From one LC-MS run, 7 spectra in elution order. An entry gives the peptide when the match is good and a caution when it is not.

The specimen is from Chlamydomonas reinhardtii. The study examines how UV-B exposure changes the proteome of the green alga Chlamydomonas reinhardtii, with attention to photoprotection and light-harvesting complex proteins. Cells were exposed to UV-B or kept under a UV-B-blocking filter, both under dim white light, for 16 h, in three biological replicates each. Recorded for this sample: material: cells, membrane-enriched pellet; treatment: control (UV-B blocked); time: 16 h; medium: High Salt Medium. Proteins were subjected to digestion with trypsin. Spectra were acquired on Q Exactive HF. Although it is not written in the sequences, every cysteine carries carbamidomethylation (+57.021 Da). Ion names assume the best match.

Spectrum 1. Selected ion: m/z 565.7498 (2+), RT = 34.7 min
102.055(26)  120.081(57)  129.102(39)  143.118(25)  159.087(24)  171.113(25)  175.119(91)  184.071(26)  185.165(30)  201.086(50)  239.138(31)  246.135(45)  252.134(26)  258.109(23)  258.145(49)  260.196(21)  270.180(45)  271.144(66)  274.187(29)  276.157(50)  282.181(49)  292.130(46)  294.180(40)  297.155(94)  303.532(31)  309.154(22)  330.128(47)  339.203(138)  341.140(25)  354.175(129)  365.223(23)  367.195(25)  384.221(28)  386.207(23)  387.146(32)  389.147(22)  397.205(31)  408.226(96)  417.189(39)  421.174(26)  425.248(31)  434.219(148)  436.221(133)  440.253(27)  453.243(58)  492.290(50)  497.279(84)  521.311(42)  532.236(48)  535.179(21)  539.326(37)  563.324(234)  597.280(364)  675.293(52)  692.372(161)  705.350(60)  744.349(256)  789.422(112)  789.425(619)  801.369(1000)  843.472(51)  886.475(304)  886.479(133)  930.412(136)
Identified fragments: y7 at 801.369, y6 at 744.349, y8 at 930.412, y1 at 175.119, b2 at 201.086, b3 at 330.128, b4 at 387.146, a1 at 102.055, internal AEG at 258.109
Proposed sequence: EAEGEEVDPR
Posterior probability: 85%
PTMs: none | Chemical formula: C45H71N13O21 | Theoretical neutral mass: 1129.4887 Da | Precursor error: -3.3 ppm | Protein's organism: Chlamydomonas reinhardtii
Further peaks fit a co-eluting peptide: ASCIDSTAPPEAVFAR, charge 3, m/z 564.61; its peaks: y4 at 492.290, y5 at 563.324, y6 at 692.372, y7 at 789.422, y8 at 886.475

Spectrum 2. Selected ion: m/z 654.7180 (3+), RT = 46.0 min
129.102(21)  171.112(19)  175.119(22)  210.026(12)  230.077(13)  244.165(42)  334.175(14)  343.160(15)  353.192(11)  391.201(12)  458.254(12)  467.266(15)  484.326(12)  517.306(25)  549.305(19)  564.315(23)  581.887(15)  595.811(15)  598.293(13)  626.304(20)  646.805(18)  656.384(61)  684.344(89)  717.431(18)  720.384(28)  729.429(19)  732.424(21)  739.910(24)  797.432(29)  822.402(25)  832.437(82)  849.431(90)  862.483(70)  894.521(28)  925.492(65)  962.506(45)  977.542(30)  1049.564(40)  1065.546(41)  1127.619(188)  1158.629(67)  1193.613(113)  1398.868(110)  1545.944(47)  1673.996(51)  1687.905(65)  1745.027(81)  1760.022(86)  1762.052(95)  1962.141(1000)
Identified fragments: precursor at 1962.141, y13-NH3 at 1398.868, y16 at 1762.052, y16-NH3 at 1745.027, y15-NH3 at 1673.996, y14-NH3 at 1545.944, b17(2+) at 894.521, y1 at 175.119, y4 at 484.326
Proposed sequence: AEAQFPRPAAGLLRPIVR
Posterior probability: 60%

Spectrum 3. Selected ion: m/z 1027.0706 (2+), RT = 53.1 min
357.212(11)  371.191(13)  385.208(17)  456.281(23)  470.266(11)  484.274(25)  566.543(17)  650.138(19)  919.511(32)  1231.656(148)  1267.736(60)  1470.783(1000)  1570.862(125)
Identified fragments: y15 at 1470.783, y12 at 1231.656, b10 at 919.511, b5 at 484.274, a5 at 456.281, b4 at 385.208, internal GDVV at 371.191, a4 at 357.212
Proposed sequence: LGDVVVPAAPSQVSTSVSAIR
Posterior probability: 90%
PTMs: none | Chemical formula: C89H153N25O30 | Theoretical neutral mass: 2052.1215 Da | Precursor error: +2.5 ppm | Protein's organism: Chlamydomonas reinhardtii

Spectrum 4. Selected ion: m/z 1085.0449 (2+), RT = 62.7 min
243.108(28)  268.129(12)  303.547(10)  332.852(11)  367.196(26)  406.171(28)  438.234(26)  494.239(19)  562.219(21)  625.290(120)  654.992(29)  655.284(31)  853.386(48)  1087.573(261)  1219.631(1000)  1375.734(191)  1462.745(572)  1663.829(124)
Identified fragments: y11 at 1219.631, y14 at 1462.745, y13 at 1375.734, y5 at 625.290, b2 at 243.108, b3 at 406.171
Proposed sequence: NQYTTVSGVPVAVLDSEYAR
Posterior probability: 90%
PTMs: none | Chemical formula: C95H149N25O33 | Theoretical neutral mass: 2168.0750 Da | Precursor error: +0.1 ppm | Protein's organism: Chlamydomonas reinhardtii

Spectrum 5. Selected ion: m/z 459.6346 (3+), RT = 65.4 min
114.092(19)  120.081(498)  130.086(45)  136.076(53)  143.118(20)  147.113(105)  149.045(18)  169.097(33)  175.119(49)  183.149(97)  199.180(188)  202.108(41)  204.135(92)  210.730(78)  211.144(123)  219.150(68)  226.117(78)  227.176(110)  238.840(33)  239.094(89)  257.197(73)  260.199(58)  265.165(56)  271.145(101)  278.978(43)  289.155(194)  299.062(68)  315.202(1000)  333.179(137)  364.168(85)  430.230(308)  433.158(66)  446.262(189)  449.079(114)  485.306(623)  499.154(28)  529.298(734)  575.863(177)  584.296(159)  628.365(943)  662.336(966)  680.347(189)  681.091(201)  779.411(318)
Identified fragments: y4 at 485.306, a2 at 199.180, y10(2+) at 575.863, b2 at 227.176, y1 at 147.113, y2 at 260.199, y1-NH3 at 130.086
Proposed sequence: LLPLLDKVPQLK
Posterior probability: 90%
PTMs: none | Chemical formula: C66H117N15O16 | Theoretical neutral mass: 1375.8803 Da | Precursor error: +1.2 ppm | Protein's organism: Chlamydomonas reinhardtii

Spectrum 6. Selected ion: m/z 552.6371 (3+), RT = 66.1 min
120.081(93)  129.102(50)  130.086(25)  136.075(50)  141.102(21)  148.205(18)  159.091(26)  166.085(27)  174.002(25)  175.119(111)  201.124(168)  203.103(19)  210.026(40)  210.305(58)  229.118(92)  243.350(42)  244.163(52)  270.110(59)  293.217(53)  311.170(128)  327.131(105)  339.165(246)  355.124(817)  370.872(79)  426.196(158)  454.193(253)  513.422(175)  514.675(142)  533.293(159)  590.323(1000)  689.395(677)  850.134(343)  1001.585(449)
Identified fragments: y6 at 590.323, y7 at 689.395, a2 at 201.124, y1 at 175.119, b2 at 229.118
Proposed sequence: DLSELPAGAIVGSASLR
Posterior probability: 90%
PTMs: none | Chemical formula: C71H122N20O25 | Theoretical neutral mass: 1654.8890 Da | Precursor error: +0.3 ppm | Protein's organism: Chlamydomonas reinhardtii

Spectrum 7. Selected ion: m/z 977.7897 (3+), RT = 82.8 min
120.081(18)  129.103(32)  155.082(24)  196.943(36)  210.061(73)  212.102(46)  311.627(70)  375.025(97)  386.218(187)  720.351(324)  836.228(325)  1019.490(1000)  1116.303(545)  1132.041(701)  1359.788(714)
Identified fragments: y10 at 1019.490, y7 at 720.351, y4 at 386.218, b2 at 212.102, immonium F at 120.081
Proposed sequence: NPGSQADGSFLGFTEEFKGLENGYPGGR
Posterior probability: 60%